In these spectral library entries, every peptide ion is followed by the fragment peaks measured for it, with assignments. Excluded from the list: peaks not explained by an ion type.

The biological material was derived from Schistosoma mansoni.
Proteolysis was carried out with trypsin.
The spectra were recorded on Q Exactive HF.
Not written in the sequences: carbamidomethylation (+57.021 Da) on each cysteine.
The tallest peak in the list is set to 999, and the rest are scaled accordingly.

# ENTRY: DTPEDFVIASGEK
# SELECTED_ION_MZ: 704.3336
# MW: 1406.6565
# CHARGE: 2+
Mass	Int.	assignment
120.081	215	imm(F)
129.102	216	y1-H2O
130.086	130	y1-NH3
147.112	150	y1
189.087	267	a2
199.107	391	int TP
227.102	330	int PE
258.144	173	y2-H2O
333.177	150	y3
342.128	472	int PED
420.208	335	y4
489.198	187	int PEDF
491.245	462	y5
588.265	201	int PEDFV
604.329	491	y6
850.461	536	y8
965.492	999	y9
1094.536	996	y10
1191.583	458	y11
Assignment confidence: 99%